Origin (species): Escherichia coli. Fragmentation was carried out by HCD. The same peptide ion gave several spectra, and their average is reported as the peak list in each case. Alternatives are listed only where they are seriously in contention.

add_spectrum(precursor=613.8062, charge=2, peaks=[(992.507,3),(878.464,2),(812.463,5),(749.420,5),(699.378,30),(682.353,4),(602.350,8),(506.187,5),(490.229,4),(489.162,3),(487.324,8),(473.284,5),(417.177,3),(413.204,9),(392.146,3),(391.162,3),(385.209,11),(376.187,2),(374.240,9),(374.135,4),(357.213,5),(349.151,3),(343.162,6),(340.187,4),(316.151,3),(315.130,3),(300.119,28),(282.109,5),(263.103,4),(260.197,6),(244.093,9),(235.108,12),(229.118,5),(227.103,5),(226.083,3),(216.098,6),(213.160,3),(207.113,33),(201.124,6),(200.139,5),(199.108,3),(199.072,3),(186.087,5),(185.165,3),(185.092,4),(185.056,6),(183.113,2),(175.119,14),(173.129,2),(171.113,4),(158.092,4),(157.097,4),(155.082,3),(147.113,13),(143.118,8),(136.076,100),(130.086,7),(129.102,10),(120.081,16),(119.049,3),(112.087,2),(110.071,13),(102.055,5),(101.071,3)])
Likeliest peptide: YANEFDLNIK - 99%
PTMs: none
Theoretical neutral mass: 1225.5979 Da
Cleavages seen: 8 of 9
Protein's organism: Escherichia coli
Order taken from the database: Y1-A2
Explained peaks:
mz,ion
102.055,Imm-E
120.081,Imm-F
129.102,y1-18
130.086,y1-17
136.076,Imm-Y
147.113,y1
158.092,int(AN-28)
186.087,int(AN)
201.124,int(DL-28)
207.113,a2
216.098,int(NE-28)
226.083,int(NE-18)
229.118,int(DL)
235.108,b2
244.093,int(NE)
260.197,y2
263.103,int(FD)
315.130,int(ANE)
343.162,int(DLN)
349.151,b3
357.213,y3-17
374.135,int(EFD-18)
374.240,y3
376.187,int(FDL)
391.162,int(NEF)
392.146,int(EFD)
487.324,y4
490.229,int(FDLN)
506.187,int(NEFD)
602.350,y5
749.420,y6
878.464,y7
992.507,y8